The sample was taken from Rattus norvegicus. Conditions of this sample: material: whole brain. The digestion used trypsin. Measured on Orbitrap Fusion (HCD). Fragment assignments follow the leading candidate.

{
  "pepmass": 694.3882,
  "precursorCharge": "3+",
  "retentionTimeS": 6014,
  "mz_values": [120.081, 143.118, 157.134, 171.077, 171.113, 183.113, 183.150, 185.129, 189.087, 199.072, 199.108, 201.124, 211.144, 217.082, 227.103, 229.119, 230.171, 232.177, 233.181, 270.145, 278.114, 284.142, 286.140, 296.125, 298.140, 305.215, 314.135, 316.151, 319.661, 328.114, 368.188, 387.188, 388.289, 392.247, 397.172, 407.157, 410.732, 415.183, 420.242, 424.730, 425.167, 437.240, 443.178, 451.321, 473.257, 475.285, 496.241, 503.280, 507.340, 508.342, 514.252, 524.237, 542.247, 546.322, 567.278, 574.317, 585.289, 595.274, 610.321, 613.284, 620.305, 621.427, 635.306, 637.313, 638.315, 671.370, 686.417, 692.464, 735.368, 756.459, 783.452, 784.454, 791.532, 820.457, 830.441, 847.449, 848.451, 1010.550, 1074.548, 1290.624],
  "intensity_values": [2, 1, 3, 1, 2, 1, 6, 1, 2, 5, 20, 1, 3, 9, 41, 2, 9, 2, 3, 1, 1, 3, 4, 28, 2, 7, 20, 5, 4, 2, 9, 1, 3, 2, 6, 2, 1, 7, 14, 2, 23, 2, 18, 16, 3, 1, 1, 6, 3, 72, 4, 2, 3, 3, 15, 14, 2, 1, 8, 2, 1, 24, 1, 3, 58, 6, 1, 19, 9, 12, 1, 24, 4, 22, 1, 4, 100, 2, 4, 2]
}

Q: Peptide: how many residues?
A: Peptide length = 14 residues.

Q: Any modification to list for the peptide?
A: Yes, the peptide carries a TMTpro tag on the N-terminus, oxidation on M2 and a TMTpro tag on K14.

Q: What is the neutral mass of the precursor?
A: Taking the proton mass 1.00728 off the m/z and then multiplying by 3 gives 2080.143 Da.

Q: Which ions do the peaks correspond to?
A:
| m/z | ion |
|---|---|
| 143.118 | int VA-CO |
| 157.134 | int AL-CO |
| 171.113 | int VA |
| 183.150 | int PL-CO |
| 185.129 | int AL |
| 189.087 | int ES-CO |
| 199.072 | int ES-H2O |
| 199.108 | int PE-CO |
| 201.124 | int EV-CO |
| 211.144 | int PL |
| 217.082 | int ES |
| 227.103 | int PE |
| 229.119 | int EV |
| 296.125 | int PES-H2O |
| 298.140 | int SEV-H2O |
| 305.215 | tag ion |
| 314.135 | int PES |
| 316.151 | int SEV |
| 387.188 | int SEVA |
| 392.247 | a1 |
| 420.242 | b1 |
| 437.240 | int PLPE |
| 443.178 | int PESE |
| 451.321 | y1 |
| 503.280 | b2-CH4SO |
| 508.342 | y2 |
| 542.247 | int PESEV |
| 567.278 | b2 |
| 574.317 | b3-CH4SO |
| 610.321 | a3 |
| 613.284 | int PESEVA |
| 620.305 | b3-H2O |
| 621.427 | y3 |
| 638.315 | b3 |
| 671.370 | b4-CH4SO |
| 692.464 | y4 |
| 735.368 | b4 |
| 784.454 | b5-CH4SO |
| 791.532 | y5 |
| 820.457 | a5 |
| 830.441 | b5-H2O |
| 848.451 | b5 |
| 1010.550 | b7-CH4SO |
| 1074.548 | b7 |
| 1290.624 | b9 |

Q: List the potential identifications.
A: (tmtpro)-DM(ox)APLPESEVALGK(tmtpro), probability 99%

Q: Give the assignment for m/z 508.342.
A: mz=508.342; ion=y2; description=the last 2 residues (GK), charge 1+